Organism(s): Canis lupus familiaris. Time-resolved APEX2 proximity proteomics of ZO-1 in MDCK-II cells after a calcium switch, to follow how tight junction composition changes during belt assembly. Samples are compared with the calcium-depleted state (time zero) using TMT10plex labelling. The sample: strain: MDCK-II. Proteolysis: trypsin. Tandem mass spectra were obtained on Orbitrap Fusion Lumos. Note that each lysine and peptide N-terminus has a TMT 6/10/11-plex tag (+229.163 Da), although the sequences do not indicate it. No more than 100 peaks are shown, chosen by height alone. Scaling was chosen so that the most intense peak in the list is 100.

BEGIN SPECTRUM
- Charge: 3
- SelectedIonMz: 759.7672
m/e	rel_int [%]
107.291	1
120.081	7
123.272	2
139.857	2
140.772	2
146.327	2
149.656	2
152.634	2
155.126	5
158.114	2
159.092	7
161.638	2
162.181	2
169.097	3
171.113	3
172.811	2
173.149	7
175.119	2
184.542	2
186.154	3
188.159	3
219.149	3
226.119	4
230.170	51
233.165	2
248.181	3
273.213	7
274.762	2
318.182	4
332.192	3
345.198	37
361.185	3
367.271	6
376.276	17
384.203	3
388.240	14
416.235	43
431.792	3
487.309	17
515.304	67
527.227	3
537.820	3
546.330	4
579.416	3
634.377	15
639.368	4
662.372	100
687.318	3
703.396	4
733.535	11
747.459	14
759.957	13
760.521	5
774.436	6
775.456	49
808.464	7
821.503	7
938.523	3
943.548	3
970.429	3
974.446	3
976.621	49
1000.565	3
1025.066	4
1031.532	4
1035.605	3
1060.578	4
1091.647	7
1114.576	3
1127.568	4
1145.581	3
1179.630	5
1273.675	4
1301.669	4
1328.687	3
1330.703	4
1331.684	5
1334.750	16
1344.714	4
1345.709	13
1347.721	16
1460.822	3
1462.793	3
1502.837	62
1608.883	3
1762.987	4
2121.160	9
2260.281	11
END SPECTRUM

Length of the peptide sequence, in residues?
The peptide has 14 residues.

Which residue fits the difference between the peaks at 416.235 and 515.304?
The match is valine (V): gap 99.069, residue mass 99.068.

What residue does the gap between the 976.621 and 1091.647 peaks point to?
The separation is 115.026, consistent with aspartate (D) at residue mass 115.027.

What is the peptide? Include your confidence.
DAVFIPAGWDNEKK (almost certain, 99%)

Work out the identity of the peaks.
{"662.372": "b(4)", "515.304": "b(3)", "1502.837": "y(9)", "230.170": "intact tag", "775.456": "b(5)", "976.621": "y(4)", "416.235": "b(2)", "345.198": "b(1)", "376.276": "y(1)", "487.309": "a(3)", "1334.750": "y(7)", "634.377": "a(4)", "388.240": "a(2)", "747.459": "a(5)", "733.535": "y(2)", "1091.647": "y(5)", "808.464": "y(10)^2+", "120.081": "immonium F", "159.092": "immonium W", "367.271": "y(2)^2+", "1301.669": "b(10)", "703.396": "y(8)^2+", "318.182": "int(AVF)", "1762.987": "y(11)", "546.330": "y(5)^2+", "639.368": "y(6)^2+", "1273.675": "a(10)", "226.119": "int(PAG)", "1000.565": "b(8)", "431.792": "y(3)^2+", "527.227": "int(PAGWD)", "943.548": "b(7)", "169.097": "int(PA)", "171.113": "int(AV)"}

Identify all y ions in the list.
y1, y2, y3, y4, y5, y6, y7, y8, y9, y10 and y11.

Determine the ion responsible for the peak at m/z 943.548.
The ion at m/z 943.548 is b(7), corresponding to the first 7 residues (DAVFIPA), charge 1+.

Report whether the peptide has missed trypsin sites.
It contains 1, located after K13.